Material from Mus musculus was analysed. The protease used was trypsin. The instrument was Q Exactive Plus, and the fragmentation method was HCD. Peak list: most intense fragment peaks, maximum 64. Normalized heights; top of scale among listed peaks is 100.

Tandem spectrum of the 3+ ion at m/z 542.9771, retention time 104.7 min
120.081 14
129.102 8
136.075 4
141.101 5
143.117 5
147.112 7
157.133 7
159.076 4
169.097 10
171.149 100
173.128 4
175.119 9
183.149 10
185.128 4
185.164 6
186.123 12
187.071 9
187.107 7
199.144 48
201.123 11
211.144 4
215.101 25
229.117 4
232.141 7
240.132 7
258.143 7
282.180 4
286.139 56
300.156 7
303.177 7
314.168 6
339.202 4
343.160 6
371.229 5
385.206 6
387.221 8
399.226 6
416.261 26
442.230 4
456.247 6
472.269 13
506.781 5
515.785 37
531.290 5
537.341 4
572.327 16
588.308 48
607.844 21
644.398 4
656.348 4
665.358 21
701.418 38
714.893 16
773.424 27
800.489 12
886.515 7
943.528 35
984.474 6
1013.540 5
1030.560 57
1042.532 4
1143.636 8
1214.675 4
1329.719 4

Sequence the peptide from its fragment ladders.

The 3+ precursor at m/z 542.9771 corresponds to a neutral mass of 1625.909 Da.

Series: y; read from: C-terminus; start: water plus a proton (19.018):
y1 175.119: +156.101 = R
y2 232.141: +57.022 = G
y3 303.177: +71.036 = A
y4 416.261: +113.084 = L/I
y5 531.290: +115.029 = D
y6 588.308: +57.018 = G
y7 773.424: +185.116 = K(+57.02)
y8 886.515: +113.091 = L/I
y9 943.528: +57.013 = G
y10 1030.560: +87.032 = S
y11 1143.636: +113.076 = L/I
y12 1214.675: +71.039 = A
y13 1329.719: +115.044 = D
From the last y ion to the whole peptide (MH+): 297.20 = residues not identified by this step

Reading, N- to C-terminus: [297.20]DALSGLK[Carbamidomethyl]GDLAGR (unresolved stretches are given as masses). I and L are not distinguished.

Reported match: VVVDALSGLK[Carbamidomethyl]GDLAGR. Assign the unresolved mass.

The gap of 297.20 is VVV, calculated 297.205.
Total: 1625.910 Da calculated, 1625.909 Da from the precursor.

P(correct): 0.90
Fragment ions: internal AL-CO 157.133; internal DA-CO 159.076; a2 171.149; internal LS-CO 173.128; y1 175.119; internal AL 185.128; internal DA 187.071; internal VD-CO 187.107; b2 199.144; internal LS 201.123; internal VD 215.101; internal DL 229.117; y2 232.141; internal LSG-H2O 240.132; internal LSG 258.143; internal VDA 286.139; internal DAL 300.156; y3 303.177; internal VVD 314.168; internal LSGL 371.229; internal VVDA 385.206; internal VDAL 399.226; y4 416.261; y9 2+ 472.269; y10-H2O 2+ 506.781; y10 2+ 515.785; y5 531.290; y11 2+ 572.327; y6 588.308; y12 2+ 607.844; y13-H2O 2+ 656.348; y13 2+ 665.358; y14 2+ 714.893; y7 773.424; y8 886.515; y9 943.528; y10-NH3 1013.540; y10 1030.560; y11 1143.636; y12 1214.675; y13 1329.719